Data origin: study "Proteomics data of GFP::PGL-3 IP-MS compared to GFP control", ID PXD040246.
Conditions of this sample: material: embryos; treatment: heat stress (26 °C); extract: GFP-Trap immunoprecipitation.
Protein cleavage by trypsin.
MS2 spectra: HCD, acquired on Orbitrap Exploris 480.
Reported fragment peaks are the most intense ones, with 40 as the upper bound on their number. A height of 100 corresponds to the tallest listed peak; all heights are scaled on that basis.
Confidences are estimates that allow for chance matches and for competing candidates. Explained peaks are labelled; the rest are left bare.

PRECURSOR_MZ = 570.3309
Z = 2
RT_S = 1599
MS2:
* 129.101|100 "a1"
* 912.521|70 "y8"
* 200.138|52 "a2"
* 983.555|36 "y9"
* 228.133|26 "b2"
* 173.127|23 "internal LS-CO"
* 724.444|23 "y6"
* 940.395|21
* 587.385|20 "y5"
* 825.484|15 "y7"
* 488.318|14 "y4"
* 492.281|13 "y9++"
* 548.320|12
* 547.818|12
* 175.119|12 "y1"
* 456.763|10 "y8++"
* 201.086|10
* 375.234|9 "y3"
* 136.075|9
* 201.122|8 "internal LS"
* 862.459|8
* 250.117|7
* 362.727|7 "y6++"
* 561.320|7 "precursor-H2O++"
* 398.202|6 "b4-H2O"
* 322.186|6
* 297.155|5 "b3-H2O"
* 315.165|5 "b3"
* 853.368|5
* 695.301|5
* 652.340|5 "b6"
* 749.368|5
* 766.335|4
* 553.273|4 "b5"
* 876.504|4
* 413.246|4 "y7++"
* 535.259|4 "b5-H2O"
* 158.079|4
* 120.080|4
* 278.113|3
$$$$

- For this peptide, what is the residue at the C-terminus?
  That is arginine (R).

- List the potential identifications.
  1) (cam)-VASTHVLSLR [strong]

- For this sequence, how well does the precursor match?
  From the calculated m/z, 570.3302, an error of +1.2 ppm follows.